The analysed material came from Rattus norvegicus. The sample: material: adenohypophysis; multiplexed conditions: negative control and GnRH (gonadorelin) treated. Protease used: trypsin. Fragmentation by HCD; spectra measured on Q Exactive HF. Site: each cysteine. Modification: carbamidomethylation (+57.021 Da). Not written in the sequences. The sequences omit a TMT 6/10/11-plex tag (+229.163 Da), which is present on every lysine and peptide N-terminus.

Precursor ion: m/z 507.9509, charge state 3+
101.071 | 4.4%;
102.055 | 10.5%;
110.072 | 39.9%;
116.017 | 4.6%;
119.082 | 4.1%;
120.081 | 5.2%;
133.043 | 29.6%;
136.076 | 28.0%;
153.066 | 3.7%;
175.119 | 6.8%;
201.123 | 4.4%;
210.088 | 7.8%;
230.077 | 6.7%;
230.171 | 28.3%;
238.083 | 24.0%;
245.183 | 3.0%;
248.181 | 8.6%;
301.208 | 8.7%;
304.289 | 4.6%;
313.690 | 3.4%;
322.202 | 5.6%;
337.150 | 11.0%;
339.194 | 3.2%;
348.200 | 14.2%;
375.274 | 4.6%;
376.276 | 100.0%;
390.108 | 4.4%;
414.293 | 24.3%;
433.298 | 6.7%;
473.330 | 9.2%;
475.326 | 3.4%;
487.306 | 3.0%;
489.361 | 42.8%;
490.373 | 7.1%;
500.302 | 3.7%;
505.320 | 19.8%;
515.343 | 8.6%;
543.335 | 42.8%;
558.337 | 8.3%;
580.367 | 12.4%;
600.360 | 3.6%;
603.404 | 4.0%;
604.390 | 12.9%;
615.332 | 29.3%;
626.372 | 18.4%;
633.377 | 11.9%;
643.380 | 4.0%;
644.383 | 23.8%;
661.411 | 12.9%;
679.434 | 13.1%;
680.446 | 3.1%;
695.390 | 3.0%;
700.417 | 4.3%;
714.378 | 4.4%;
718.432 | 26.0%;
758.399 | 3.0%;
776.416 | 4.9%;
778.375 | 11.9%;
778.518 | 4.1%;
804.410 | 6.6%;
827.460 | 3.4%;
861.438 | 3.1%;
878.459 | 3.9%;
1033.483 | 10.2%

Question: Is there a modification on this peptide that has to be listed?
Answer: None to report.

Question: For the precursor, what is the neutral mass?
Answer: Using (m/z − 1.00728) × 3, the mass is 1520.831 Da.

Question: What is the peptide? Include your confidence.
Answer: ALETCGGDLK, 99%

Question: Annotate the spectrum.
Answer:
102.055,E immonium
133.043,C(cam) immonium
230.077,internal GGD
230.171,cleaved tag
245.183,y2 2+
301.208,b1
322.202,y4-H2O 2+
376.276,y1
390.108,internal CGGD
414.293,b2
489.361,y2
515.343,a3
543.335,b3
604.390,y3
626.372,b4-H2O
644.383,b4
661.411,y4
700.417,y5-H2O
718.432,y5
776.416,a5
804.410,b5
861.438,b6
878.459,y6
1033.483,b8